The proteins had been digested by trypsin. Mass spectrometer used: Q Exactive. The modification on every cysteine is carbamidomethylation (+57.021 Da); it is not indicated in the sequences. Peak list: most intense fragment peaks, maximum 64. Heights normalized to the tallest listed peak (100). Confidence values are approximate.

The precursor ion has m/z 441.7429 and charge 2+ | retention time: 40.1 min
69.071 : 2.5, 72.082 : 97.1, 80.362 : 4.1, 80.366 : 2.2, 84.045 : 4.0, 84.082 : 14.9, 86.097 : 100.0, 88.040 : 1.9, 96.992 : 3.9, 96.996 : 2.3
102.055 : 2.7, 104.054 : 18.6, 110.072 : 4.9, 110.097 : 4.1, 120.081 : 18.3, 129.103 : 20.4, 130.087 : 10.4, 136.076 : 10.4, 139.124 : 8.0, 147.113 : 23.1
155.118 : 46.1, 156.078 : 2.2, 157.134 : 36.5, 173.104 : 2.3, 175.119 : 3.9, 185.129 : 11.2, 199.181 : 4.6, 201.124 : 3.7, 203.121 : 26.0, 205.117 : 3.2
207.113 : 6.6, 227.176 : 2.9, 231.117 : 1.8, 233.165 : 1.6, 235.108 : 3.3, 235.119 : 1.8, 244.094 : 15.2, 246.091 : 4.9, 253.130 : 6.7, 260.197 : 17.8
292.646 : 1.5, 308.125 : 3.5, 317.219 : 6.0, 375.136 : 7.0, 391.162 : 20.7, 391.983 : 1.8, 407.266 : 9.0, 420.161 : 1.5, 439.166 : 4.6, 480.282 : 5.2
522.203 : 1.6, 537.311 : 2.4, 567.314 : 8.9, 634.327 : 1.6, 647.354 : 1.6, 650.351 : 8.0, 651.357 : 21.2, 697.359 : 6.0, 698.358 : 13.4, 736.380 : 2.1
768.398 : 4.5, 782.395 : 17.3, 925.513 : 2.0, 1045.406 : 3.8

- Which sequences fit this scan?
  ALMSYGIK
ID confidence: 0.99
Alternatives: none found

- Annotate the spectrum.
  84.082 imm(K-NH3), 86.097 imm(L/I), 104.054 imm(M), 129.103 y1-H2O+, 130.087 y1-NH3+, 136.076 imm(Y), 147.113 y1+, 157.134 a2+, 185.129 b2+, 260.197 y2+, 308.125 internal SYG, 317.219 y3+, 439.166 internal MSYG, 480.282 y4+, 567.314 y5+, 698.358 y6+

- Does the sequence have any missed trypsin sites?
  No missed cleavages.